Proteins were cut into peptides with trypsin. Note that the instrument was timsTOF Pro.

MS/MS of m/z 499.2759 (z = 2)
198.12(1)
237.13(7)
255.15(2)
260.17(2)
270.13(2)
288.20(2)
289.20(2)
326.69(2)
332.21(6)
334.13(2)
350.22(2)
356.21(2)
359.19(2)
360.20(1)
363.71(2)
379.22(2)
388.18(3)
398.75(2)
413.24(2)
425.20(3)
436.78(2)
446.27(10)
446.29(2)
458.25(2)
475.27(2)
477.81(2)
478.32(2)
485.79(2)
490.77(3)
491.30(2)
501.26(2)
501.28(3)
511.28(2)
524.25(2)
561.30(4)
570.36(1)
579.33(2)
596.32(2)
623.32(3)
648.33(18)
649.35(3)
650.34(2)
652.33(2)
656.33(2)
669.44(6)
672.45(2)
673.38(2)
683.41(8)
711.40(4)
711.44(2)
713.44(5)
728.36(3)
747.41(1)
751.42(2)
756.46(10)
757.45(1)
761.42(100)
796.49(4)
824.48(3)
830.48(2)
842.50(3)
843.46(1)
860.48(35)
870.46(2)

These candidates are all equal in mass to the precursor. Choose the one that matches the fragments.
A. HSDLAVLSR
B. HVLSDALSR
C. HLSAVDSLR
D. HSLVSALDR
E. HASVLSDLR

HVLSDALSR (B). b and y ions matched to peaks: 3 for A, 8 for B, 4 for C, 2 for D and 2 for E.

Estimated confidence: secure, 99%
Matched peaks: 237.13 is b2, 332.21 is b3-H2O, 350.22 is b3, 446.27 is y4, 561.30 is y5, 623.32 is b6, 648.33 is y6, 761.42 is y7, 843.46 is y8-NH3, 860.48 is y8